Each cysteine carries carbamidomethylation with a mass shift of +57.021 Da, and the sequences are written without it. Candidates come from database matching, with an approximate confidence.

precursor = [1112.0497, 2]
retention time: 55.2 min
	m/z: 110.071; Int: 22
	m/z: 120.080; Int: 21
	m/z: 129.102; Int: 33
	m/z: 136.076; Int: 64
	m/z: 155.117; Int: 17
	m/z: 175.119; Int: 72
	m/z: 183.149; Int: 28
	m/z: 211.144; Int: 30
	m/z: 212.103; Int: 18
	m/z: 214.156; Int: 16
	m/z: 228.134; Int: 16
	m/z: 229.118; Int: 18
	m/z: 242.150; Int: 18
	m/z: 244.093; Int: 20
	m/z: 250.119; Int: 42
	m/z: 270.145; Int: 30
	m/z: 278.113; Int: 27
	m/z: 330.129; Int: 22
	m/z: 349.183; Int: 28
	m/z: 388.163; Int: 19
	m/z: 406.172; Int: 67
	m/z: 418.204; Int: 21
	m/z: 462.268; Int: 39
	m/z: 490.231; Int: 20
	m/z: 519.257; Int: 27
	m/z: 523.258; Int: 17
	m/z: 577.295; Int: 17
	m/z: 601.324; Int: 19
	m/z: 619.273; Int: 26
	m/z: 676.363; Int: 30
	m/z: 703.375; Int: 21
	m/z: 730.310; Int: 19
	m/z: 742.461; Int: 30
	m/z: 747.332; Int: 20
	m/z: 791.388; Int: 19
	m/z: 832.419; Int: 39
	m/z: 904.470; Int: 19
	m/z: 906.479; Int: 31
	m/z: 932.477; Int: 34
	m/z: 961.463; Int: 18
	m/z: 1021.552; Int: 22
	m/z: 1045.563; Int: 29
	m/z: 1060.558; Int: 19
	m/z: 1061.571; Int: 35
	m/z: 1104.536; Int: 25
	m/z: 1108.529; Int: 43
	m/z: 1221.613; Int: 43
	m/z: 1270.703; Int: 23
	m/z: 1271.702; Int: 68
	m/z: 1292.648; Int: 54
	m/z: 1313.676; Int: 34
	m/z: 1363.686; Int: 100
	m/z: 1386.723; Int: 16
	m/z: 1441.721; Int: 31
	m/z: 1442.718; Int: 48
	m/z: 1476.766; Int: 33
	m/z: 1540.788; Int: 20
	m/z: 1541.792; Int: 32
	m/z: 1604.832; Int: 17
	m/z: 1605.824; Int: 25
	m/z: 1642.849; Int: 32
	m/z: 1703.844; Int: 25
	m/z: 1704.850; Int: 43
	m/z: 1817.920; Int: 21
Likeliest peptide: (+26.02)-KDGYEQIAALFEETAINER
Assignment confidence: 65%
Also possible: -
Measured neutral mass: 2222.085 Da
Assignments: 175.119 = y1; 418.204 = y3; 703.375 = y6; 832.419 = y7; 961.463 = y8; 1108.529 = y9; 1221.613 = y10; 1292.648 = y11; 1363.686 = y12; 1476.766 = y13; 1604.832 = y14; 155.117 = b1; 270.145 = b2; 490.231 = b4; 619.273 = b5; 747.332 = b6; 730.310 = b6-17; 242.150 = a2; 120.080 = imm(F); 136.076 = imm(Y); 1605.824 = y14 M+1

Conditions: The sample is from Prevotella intermedia ATCC 25611 = DSM 20706. Sample conditions: strain: ATCC 25611; medium: brain-heart infusion and tryptic soy broth with hemin, vitamin K and cysteine; time: 24 h growth. Enzymatic digestion was performed using trypsin. The peptides were measured on Orbitrap Fusion Lumos.